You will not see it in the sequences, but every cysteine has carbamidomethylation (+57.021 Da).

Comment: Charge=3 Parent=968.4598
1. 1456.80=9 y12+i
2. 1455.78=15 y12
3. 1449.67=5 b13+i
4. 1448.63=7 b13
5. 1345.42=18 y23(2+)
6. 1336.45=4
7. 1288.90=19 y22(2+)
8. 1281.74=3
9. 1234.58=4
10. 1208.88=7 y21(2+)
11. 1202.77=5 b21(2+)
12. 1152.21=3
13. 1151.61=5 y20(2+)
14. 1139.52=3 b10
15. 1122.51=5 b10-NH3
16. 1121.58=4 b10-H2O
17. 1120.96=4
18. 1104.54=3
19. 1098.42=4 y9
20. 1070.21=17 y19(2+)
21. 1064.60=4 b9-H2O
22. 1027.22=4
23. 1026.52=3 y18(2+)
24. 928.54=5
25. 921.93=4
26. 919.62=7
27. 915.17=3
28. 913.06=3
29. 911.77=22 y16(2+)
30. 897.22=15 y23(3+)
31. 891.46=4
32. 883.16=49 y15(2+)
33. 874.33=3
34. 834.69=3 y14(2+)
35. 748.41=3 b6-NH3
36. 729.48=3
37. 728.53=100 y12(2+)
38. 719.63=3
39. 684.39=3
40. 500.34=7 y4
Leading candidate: TIICNYSETGPPDPPYSFHQVPIDR
Posterior probability: 0.99
PTMs: only the fixed ones | Chemical formula: C130H191N33O41S | Matched intensity: 84% | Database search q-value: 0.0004 | Protein's organism: Mus musculus | Measured neutral mass: 2902.358 Da

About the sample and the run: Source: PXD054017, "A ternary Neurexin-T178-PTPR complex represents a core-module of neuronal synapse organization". Species in the dataset: Mus musculus and Rattus norvegicus. Sample conditions: material: brain membrane fraction; treatment: affinity purification with anti-NRX1-3; method: Orbitrap Elite, CID top10. The enzyme used for digestion was trypsin. MS/MS fragmentation: CID. Fragments were measured at unit resolution, so match them within 0.5 m/z.